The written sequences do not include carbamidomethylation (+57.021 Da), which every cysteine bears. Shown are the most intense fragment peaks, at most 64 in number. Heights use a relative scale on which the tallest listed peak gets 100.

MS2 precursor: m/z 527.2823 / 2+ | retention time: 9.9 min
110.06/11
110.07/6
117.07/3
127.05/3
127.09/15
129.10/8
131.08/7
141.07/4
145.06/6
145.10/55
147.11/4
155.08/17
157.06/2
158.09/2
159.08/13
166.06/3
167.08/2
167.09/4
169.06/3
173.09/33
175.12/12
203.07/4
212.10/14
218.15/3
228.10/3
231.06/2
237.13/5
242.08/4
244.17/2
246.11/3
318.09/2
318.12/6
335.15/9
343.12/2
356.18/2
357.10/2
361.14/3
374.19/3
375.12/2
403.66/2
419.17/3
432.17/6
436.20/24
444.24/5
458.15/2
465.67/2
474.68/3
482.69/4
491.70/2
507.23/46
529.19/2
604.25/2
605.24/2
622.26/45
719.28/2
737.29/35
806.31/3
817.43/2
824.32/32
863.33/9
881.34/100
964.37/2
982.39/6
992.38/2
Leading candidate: VHHHVPEAK, probability 60%
Precursor neutral mass: 1052.550 Da
Interpreted peaks:
147.11 → y1
218.15 → y2
444.24 → y4
817.43 → y7
237.13 → b2
374.19 → b3
129.10 → y1-H2O
356.18 → b3-H2O
110.07 → imm. H

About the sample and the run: The analysed material came from Bos taurus. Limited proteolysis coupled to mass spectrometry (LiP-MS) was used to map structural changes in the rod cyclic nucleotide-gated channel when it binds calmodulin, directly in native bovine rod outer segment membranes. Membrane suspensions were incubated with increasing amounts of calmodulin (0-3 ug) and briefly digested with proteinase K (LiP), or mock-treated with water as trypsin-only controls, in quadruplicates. Conditions of this sample: material: rod outer segment membranes. Digest: trypsin. Run on Orbitrap Exploris 480, fragmented with HCD.